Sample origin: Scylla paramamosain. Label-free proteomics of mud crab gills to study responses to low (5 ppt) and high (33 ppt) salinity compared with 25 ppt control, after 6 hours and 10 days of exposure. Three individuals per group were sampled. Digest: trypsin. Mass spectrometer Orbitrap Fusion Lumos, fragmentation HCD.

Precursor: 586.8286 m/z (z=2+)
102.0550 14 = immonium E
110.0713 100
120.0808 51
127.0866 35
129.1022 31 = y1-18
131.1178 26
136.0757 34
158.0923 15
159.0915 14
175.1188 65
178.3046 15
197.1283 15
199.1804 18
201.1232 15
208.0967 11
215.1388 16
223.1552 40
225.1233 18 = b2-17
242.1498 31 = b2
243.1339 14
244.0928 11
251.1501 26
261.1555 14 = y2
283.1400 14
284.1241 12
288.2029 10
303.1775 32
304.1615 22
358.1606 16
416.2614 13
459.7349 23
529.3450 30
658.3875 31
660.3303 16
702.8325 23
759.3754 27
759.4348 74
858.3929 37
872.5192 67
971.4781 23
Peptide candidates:
1. LQSIIEDINK | tentative
2. TVLPMNTQIR | doubtful
More than one peptide fits the precursor and some of the fragments.
Neutral mass: 1171.643 Da